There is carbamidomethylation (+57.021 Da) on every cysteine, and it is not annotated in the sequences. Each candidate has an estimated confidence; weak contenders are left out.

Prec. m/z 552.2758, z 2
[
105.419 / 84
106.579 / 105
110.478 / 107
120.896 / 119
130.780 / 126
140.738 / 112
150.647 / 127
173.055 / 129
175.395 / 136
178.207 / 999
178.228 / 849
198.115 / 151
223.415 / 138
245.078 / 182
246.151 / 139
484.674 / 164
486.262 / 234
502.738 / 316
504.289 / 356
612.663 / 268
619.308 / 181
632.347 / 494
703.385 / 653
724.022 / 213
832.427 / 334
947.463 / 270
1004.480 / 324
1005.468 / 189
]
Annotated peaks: 504.289 y(3) +SK(gg)R, 632.347 y(4) +Q, 703.385 y(5) +A, 832.427 y(6) +E, 947.463 y(7) +D, 1004.480 y(8) +G, 502.738 y(8)²⁺
Interpretation: VGDEAQSK(gg)R
ID confidence: secure, 99%
Matched intensity: 37%
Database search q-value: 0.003
Order taken from the database: S7-R9

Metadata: Origin (species): Homo sapiens. Conditions of this sample: strain: HEK293T; material: cells; genotype: mysterin RING finger and RZ finger mutant (H4014N/H4509A) overexpression; extract: K-ε-GG ubiquitin remnant peptide enrichment. Proteins were proteolysed with trypsin. Acquisition: HCD on Orbitrap Fusion Lumos.